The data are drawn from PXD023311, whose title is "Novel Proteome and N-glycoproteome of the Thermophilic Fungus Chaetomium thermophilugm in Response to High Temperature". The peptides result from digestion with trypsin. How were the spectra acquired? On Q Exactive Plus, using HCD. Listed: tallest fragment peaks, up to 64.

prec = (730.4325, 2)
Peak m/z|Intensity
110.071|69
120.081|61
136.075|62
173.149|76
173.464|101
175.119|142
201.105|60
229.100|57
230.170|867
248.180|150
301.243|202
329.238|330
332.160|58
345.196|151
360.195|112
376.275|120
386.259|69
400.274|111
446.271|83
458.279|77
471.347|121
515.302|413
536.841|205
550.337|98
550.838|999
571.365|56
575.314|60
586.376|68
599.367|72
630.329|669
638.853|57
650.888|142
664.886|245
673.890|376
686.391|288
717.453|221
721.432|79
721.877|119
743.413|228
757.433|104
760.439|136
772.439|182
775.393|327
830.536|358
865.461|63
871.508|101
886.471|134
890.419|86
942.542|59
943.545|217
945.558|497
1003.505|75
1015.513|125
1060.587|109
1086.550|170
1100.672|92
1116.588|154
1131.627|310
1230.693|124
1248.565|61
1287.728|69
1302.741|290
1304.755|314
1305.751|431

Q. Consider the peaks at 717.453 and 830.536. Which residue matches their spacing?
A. Observed difference: 113.083. Matching residue: leucine or isoleucine (L/I). Residue mass: 113.084.

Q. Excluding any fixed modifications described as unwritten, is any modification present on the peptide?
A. Yep: a TMT 6/10/11-plex tag on the N-terminus and a TMT 6/10/11-plex tag on K6.

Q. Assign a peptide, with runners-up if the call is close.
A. (tmt)-VADDLK(tmt)PML (99%)

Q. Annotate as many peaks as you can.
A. y3 +PML 360.195; y4 +K(tmt) 717.453; y5 +L 830.536; y6 +D 945.558; y7 +D 1060.587; y8 +A 1131.627; b1 +(tmt)-V 329.238; b2 +A 400.274; b3 +D 515.302; b4 +D 630.329; b5 +L 743.413; b6 +K(tmt) 1100.672; b6^2 550.838; b7^2 +P 599.367; b8^2 +M 664.886; a1 301.243; precursor-H2O^2 721.432; int(PM-CO) 201.105; int(PM) 229.100; int(LK(tmt)) 471.347; int(DLK(tmt)) 586.376; whole tag 230.170

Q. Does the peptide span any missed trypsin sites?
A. None were missed.

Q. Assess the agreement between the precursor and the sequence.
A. Using the theoretical m/z of 730.4334, one obtains an error of -1.2 ppm.

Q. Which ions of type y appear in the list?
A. y3, y4, y5, y6, y7 and y8.

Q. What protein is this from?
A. Succinyl-CoA:3-ketoacid-coenzyme A transferase (CTHT_0017510, G0S2K1, Chaetomium thermophilum), residues 515 to 523.